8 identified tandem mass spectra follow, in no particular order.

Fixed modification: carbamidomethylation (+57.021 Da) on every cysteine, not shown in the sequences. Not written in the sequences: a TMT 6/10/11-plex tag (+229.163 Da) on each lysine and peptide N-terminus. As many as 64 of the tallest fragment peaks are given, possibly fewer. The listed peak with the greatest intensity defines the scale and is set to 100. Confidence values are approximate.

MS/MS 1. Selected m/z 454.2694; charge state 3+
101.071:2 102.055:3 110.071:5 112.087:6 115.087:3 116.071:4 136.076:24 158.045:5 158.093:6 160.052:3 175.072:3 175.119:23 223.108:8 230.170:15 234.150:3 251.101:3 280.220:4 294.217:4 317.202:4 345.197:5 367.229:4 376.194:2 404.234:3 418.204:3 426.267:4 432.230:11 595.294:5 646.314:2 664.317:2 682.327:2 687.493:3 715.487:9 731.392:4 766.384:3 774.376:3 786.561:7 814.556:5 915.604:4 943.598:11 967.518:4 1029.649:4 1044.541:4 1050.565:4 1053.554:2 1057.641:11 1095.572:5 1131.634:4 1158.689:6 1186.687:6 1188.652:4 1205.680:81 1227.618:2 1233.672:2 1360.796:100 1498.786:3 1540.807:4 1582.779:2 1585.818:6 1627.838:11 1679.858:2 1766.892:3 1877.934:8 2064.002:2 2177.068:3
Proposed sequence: KQVENER
Estimated confidence: near certain, 99%
Identified fragments:
101.071 2 Imm-Q
102.055 3 Imm-E
110.071 5 unassigned
112.087 6 Imm-R-NH3
115.087 3 unassigned
116.071 4 unassigned
136.076 24 unassigned
158.045 5 unassigned
158.093 6 y1-NH3
160.052 3 unassigned
175.072 3 unassigned
175.119 23 y1
223.108 8 unassigned
230.170 15 cleaved tag
234.150 3 unassigned
251.101 3 unassigned
280.220 4 unassigned
294.217 4 b1^2+
317.202 4 unassigned
345.197 5 unassigned
367.229 4 unassigned
376.194 2 unassigned
404.234 3 unassigned
418.204 3 y3
426.267 4 unassigned
432.230 11 unassigned
595.294 5 unassigned
646.314 2 y5
664.317 2 unassigned
682.327 2 unassigned
687.493 3 a2
715.487 9 b2
731.392 4 unassigned
766.384 3 unassigned
774.376 3 y6
786.561 7 a3
814.556 5 b3
915.604 4 a4
943.598 11 b4
967.518 4 unassigned
1029.649 4 a5
1044.541 4 unassigned
1050.565 4 unassigned
1053.554 2 unassigned
1057.641 11 b5
1095.572 5 unassigned
1131.634 4 unassigned
1158.689 6 a6
1186.687 6 b6
1188.652 4 unassigned
1205.680 81 unassigned
1227.618 2 unassigned
1233.672 2 unassigned
1360.796 100 prec
1498.786 3 unassigned
1540.807 4 unassigned
1582.779 2 unassigned
1585.818 6 unassigned
1627.838 11 unassigned
1679.858 2 unassigned
1766.892 3 unassigned
1877.934 8 unassigned
2064.002 2 unassigned
2177.068 3 unassigned

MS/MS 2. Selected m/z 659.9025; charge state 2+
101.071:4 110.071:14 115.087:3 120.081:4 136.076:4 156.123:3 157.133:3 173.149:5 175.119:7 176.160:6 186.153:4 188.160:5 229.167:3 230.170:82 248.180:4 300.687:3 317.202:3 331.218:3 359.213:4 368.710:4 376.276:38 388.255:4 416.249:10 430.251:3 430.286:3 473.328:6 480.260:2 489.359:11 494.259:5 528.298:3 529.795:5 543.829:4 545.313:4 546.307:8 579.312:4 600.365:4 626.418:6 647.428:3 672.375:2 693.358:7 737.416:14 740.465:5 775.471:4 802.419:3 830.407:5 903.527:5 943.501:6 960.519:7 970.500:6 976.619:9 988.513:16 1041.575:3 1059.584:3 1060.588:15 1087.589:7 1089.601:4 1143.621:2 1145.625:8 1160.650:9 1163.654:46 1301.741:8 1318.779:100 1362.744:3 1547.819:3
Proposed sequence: EALEASIK
Estimated confidence: very likely, 90%
Identified fragments:
101.071 4 unassigned
110.071 14 unassigned
115.087 3 unassigned
120.081 4 unassigned
136.076 4 unassigned
156.123 3 unassigned
157.133 3 unassigned
173.149 5 unassigned
175.119 7 unassigned
176.160 6 unassigned
186.153 4 unassigned
188.160 5 unassigned
229.167 3 unassigned
230.170 82 cleaved tag
248.180 4 unassigned
300.687 3 unassigned
317.202 3 unassigned
331.218 3 a1
359.213 4 b1
368.710 4 unassigned
376.276 38 y1
388.255 4 unassigned
416.249 10 unassigned
430.251 3 b2
430.286 3 unassigned
473.328 6 unassigned
480.260 2 unassigned
489.359 11 y2
494.259 5 unassigned
528.298 3 unassigned
529.795 5 unassigned
543.829 4 unassigned
545.313 4 unassigned
546.307 8 unassigned
579.312 4 unassigned
600.365 4 unassigned
626.418 6 unassigned
647.428 3 y4
672.375 2 b4
693.358 7 unassigned
737.416 14 unassigned
740.465 5 unassigned
775.471 4 unassigned
802.419 3 unassigned
830.407 5 unassigned
903.527 5 unassigned
943.501 6 unassigned
960.519 7 unassigned
970.500 6 unassigned
976.619 9 unassigned
988.513 16 unassigned
1041.575 3 unassigned
1059.584 3 unassigned
1060.588 15 unassigned
1087.589 7 unassigned
1089.601 4 unassigned
1143.621 2 unassigned
1145.625 8 unassigned
1160.650 9 unassigned
1163.654 46 unassigned
1301.741 8 unassigned
1318.779 100 unassigned
1362.744 3 unassigned
1547.819 3 unassigned

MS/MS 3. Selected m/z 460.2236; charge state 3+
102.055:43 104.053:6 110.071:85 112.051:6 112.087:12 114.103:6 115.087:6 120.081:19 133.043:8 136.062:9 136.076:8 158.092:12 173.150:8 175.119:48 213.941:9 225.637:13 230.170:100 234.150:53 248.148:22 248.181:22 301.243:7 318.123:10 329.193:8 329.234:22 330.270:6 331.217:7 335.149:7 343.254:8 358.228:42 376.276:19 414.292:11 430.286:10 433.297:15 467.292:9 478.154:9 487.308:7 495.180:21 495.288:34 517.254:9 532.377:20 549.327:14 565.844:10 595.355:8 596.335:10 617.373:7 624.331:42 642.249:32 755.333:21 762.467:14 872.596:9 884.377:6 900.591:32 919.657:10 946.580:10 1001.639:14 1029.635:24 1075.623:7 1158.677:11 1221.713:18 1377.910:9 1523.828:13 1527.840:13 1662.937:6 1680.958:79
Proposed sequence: QHELFCCR
Estimated confidence: near certain, 99%
Identified fragments:
102.055 43 Imm-E
104.053 6 unassigned
110.071 85 Imm-H
112.051 6 unassigned
112.087 12 Imm-R-NH3
114.103 6 unassigned
115.087 6 unassigned
120.081 19 Imm-F
133.043 8 Imm-C(cam)
136.062 9 unassigned
136.076 8 unassigned
158.092 12 y1-NH3
173.150 8 unassigned
175.119 48 y1
213.941 9 unassigned
225.637 13 unassigned
230.170 100 cleaved tag
234.150 53 unassigned
248.148 22 b2^2+
248.181 22 unassigned
301.243 7 unassigned
318.123 10 y2-NH3
329.193 8 unassigned
329.234 22 unassigned
330.270 6 unassigned
331.217 7 unassigned
335.149 7 y2
343.254 8 unassigned
358.228 42 b1
376.276 19 unassigned
414.292 11 unassigned
430.286 10 unassigned
433.297 15 unassigned
467.292 9 a2
478.154 9 y3-NH3
487.308 7 unassigned
495.180 21 y3
495.288 34 b2
517.254 9 unassigned
532.377 20 unassigned
549.327 14 unassigned
565.844 10 unassigned
595.355 8 unassigned
596.335 10 a3
617.373 7 unassigned
624.331 42 b3
642.249 32 y4
755.333 21 y5
762.467 14 unassigned
872.596 9 unassigned
884.377 6 y6
900.591 32 unassigned
919.657 10 unassigned
946.580 10 unassigned
1001.639 14 unassigned
1029.635 24 unassigned
1075.623 7 unassigned
1158.677 11 unassigned
1221.713 18 unassigned
1377.910 9 unassigned
1523.828 13 unassigned
1527.840 13 unassigned
1662.937 6 unassigned
1680.958 79 unassigned

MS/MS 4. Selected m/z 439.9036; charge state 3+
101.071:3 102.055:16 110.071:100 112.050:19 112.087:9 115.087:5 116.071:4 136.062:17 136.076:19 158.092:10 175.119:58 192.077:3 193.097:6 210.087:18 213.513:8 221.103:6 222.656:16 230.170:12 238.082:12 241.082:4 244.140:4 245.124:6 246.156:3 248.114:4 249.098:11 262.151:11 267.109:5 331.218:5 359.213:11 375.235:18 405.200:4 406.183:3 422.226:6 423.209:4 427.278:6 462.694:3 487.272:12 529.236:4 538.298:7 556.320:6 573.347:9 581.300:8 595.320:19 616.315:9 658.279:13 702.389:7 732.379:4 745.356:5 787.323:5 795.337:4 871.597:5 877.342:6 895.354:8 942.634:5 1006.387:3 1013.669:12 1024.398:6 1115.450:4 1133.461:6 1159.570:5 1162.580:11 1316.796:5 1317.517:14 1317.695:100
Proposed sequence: EQEEELRR
Estimated confidence: near certain, 99%
Identified fragments:
101.071 3 Imm-Q
102.055 16 Imm-E
110.071 100 unassigned
112.050 19 unassigned
112.087 9 Imm-R-NH3
115.087 5 unassigned
116.071 4 unassigned
136.062 17 unassigned
136.076 19 unassigned
158.092 10 y1-NH3
175.119 58 y1
192.077 3 unassigned
193.097 6 unassigned
210.087 18 unassigned
213.513 8 unassigned
221.103 6 unassigned
222.656 16 y3^2+
230.170 12 cleaved tag
238.082 12 unassigned
241.082 4 unassigned
244.140 4 unassigned
245.124 6 unassigned
246.156 3 unassigned
248.114 4 unassigned
249.098 11 unassigned
262.151 11 unassigned
267.109 5 unassigned
331.218 5 y2
359.213 11 b1
375.235 18 unassigned
405.200 4 unassigned
406.183 3 unassigned
422.226 6 unassigned
423.209 4 unassigned
427.278 6 y3-NH3
462.694 3 unassigned
487.272 12 b2
529.236 4 unassigned
538.298 7 unassigned
556.320 6 y4-NH3
573.347 9 y4
581.300 8 unassigned
595.320 19 unassigned
616.315 9 b3
658.279 13 unassigned
702.389 7 y5
732.379 4 unassigned
745.356 5 b4
787.323 5 unassigned
795.337 4 unassigned
871.597 5 unassigned
877.342 6 unassigned
895.354 8 unassigned
942.634 5 unassigned
1006.387 3 unassigned
1013.669 12 unassigned
1024.398 6 unassigned
1115.450 4 unassigned
1133.461 6 unassigned
1159.570 5 unassigned
1162.580 11 unassigned
1316.796 5 unassigned
1317.517 14 unassigned
1317.695 100 prec

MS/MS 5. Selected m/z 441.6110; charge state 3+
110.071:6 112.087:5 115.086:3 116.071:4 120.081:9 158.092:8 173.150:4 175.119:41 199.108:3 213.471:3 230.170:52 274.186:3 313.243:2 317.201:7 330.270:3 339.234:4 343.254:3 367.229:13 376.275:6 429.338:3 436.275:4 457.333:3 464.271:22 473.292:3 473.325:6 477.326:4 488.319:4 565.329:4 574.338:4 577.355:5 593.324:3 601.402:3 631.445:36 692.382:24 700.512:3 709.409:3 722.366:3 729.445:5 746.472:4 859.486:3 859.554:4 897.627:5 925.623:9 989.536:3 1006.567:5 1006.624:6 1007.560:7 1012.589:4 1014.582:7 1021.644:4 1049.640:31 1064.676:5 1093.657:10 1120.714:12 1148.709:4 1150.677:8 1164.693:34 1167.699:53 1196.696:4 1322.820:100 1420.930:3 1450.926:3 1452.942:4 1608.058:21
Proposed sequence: SFLRVDK
Estimated confidence: very likely, 90%
Identified fragments:
110.071 6 unassigned
112.087 5 Imm-R-NH3
115.086 3 unassigned
116.071 4 unassigned
120.081 9 Imm-F
158.092 8 unassigned
173.150 4 unassigned
175.119 41 unassigned
199.108 3 unassigned
213.471 3 unassigned
230.170 52 cleaved tag
274.186 3 unassigned
313.243 2 unassigned
317.201 7 b1
330.270 3 unassigned
339.234 4 unassigned
343.254 3 unassigned
367.229 13 b4^2+
376.275 6 y1
429.338 3 unassigned
436.275 4 a2
457.333 3 unassigned
464.271 22 b2
473.292 3 y2-H2O
473.325 6 unassigned
477.326 4 unassigned
488.319 4 unassigned
565.329 4 unassigned
574.338 4 unassigned
577.355 5 b3
593.324 3 unassigned
601.402 3 unassigned
631.445 36 unassigned
692.382 24 unassigned
700.512 3 unassigned
709.409 3 unassigned
722.366 3 unassigned
729.445 5 y4-NH3
746.472 4 y4
859.486 3 unassigned
859.554 4 y5
897.627 5 unassigned
925.623 9 unassigned
989.536 3 unassigned
1006.567 5 unassigned
1006.624 6 y6
1007.560 7 unassigned
1012.589 4 unassigned
1014.582 7 unassigned
1021.644 4 unassigned
1049.640 31 unassigned
1064.676 5 unassigned
1093.657 10 unassigned
1120.714 12 unassigned
1148.709 4 unassigned
1150.677 8 unassigned
1164.693 34 unassigned
1167.699 53 unassigned
1196.696 4 unassigned
1322.820 100 prec
1420.930 3 unassigned
1450.926 3 unassigned
1452.942 4 unassigned
1608.058 21 unassigned

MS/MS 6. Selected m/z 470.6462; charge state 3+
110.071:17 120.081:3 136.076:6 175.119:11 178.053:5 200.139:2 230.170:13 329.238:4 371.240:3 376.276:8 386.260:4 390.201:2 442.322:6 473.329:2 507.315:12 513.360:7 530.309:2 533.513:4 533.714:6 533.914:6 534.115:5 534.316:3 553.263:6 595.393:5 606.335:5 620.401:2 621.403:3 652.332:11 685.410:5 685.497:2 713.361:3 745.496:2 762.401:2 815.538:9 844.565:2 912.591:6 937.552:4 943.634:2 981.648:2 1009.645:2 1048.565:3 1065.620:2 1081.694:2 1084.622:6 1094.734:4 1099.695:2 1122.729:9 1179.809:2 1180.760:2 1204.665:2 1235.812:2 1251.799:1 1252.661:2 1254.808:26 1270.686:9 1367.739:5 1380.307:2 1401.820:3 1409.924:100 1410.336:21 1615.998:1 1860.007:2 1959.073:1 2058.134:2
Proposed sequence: VKEPPILR
Estimated confidence: very likely, 90%
Identified fragments:
110.071 17 unassigned
120.081 3 unassigned
136.076 6 unassigned
175.119 11 y1
178.053 5 unassigned
200.139 2 unassigned
230.170 13 cleaved tag
329.238 4 b1
371.240 3 unassigned
376.276 8 unassigned
386.260 4 unassigned
390.201 2 unassigned
442.322 6 unassigned
473.329 2 unassigned
507.315 12 unassigned
513.360 7 unassigned
530.309 2 unassigned
533.513 4 unassigned
533.714 6 unassigned
533.914 6 unassigned
534.115 5 unassigned
534.316 3 unassigned
553.263 6 unassigned
595.393 5 y5
606.335 5 unassigned
620.401 2 unassigned
621.403 3 unassigned
652.332 11 unassigned
685.410 5 unassigned
685.497 2 unassigned
713.361 3 unassigned
745.496 2 unassigned
762.401 2 unassigned
815.538 9 b3
844.565 2 unassigned
912.591 6 b4
937.552 4 unassigned
943.634 2 unassigned
981.648 2 a5
1009.645 2 b5
1048.565 3 unassigned
1065.620 2 unassigned
1081.694 2 y7
1084.622 6 unassigned
1094.734 4 a6
1099.695 2 unassigned
1122.729 9 b6
1179.809 2 unassigned
1180.760 2 unassigned
1204.665 2 unassigned
1235.812 2 b7
1251.799 1 unassigned
1252.661 2 unassigned
1254.808 26 unassigned
1270.686 9 unassigned
1367.739 5 unassigned
1380.307 2 unassigned
1401.820 3 unassigned
1409.924 100 prec
1410.336 21 unassigned
1615.998 1 unassigned
1860.007 2 unassigned
1959.073 1 unassigned
2058.134 2 unassigned

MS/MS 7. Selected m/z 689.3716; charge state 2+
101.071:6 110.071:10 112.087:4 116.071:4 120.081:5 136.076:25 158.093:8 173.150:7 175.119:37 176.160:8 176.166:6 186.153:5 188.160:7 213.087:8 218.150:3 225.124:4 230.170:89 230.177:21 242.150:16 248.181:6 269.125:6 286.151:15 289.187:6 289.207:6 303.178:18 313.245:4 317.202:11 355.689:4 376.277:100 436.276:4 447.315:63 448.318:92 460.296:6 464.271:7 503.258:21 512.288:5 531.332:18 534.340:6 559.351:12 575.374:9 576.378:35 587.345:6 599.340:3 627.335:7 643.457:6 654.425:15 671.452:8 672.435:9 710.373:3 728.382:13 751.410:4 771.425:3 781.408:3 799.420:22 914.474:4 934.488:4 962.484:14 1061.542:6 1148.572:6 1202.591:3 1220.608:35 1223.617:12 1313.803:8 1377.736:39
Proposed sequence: SFYTAYLQR
Estimated confidence: near certain, 99%
Identified fragments:
101.071 6 Imm-Q
110.071 10 unassigned
112.087 4 Imm-R-NH3
116.071 4 unassigned
120.081 5 Imm-F
136.076 25 Imm-Y
158.093 8 y1-NH3
173.150 7 unassigned
175.119 37 y1
176.160 8 unassigned
176.166 6 unassigned
186.153 5 unassigned
188.160 7 unassigned
213.087 8 unassigned
218.150 3 unassigned
225.124 4 unassigned
230.170 89 cleaved tag
230.177 21 unassigned
242.150 16 unassigned
248.181 6 unassigned
269.125 6 unassigned
286.151 15 y2-NH3
289.187 6 unassigned
289.207 6 a1
303.178 18 y2
313.245 4 unassigned
317.202 11 b1
355.689 4 unassigned
376.277 100 unassigned
436.276 4 a2
447.315 63 unassigned
448.318 92 unassigned
460.296 6 unassigned
464.271 7 b2
503.258 21 unassigned
512.288 5 unassigned
531.332 18 unassigned
534.340 6 unassigned
559.351 12 unassigned
575.374 9 unassigned
576.378 35 unassigned
587.345 6 unassigned
599.340 3 a3
627.335 7 b3
643.457 6 unassigned
654.425 15 unassigned
671.452 8 unassigned
672.435 9 unassigned
710.373 3 b4-H2O
728.382 13 b4
751.410 4 y6
771.425 3 a5
781.408 3 b5-H2O
799.420 22 b5
914.474 4 y7
934.488 4 a6
962.484 14 b6
1061.542 6 y8
1148.572 6 unassigned
1202.591 3 unassigned
1220.608 35 unassigned
1223.617 12 unassigned
1313.803 8 unassigned
1377.736 39 prec

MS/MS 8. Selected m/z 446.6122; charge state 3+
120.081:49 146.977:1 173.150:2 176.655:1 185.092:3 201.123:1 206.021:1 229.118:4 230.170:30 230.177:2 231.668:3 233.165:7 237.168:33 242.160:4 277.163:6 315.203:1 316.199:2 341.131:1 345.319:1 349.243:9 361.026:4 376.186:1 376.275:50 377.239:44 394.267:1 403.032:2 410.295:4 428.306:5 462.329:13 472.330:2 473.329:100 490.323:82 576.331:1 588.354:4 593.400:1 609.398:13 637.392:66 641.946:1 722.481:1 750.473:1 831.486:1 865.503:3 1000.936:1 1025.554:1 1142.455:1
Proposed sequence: FIFIDPK
Estimated confidence: near certain, 99%
Identified fragments:
120.081 49 Imm-F
146.977 1 unassigned
173.150 2 unassigned
176.655 1 unassigned
185.092 3 unassigned
201.123 1 internal-ID-CO
206.021 1 unassigned
229.118 4 internal-ID
230.170 30 cleaved tag
230.177 2 unassigned
231.668 3 unassigned
233.165 7 unassigned
237.168 33 y2^2+
242.160 4 unassigned
277.163 6 unassigned
315.203 1 unassigned
316.199 2 unassigned
341.131 1 unassigned
345.319 1 unassigned
349.243 9 a1
361.026 4 unassigned
376.186 1 internal-FID
376.275 50 y1
377.239 44 b1
394.267 1 unassigned
403.032 2 unassigned
410.295 4 unassigned
428.306 5 unassigned
462.329 13 a2
472.330 2 unassigned
473.329 100 y2
490.323 82 b2
576.331 1 unassigned
588.354 4 y3
593.400 1 unassigned
609.398 13 a3
637.392 66 b3
641.946 1 unassigned
722.481 1 a4
750.473 1 b4
831.486 1 y5-NH3
865.503 3 b5
1000.936 1 unassigned
1025.554 1 unassigned
1142.455 1 unassigned

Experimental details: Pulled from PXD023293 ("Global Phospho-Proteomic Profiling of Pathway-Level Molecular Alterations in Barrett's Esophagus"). Species of origin: Homo sapiens. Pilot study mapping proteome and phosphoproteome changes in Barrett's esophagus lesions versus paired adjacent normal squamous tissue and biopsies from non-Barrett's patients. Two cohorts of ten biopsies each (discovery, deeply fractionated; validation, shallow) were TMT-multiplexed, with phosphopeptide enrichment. Proteins were digested with trypsin. Recorded on Q Exactive HF-X. Charge deconvolution was applied to those fragments whose charge was readable.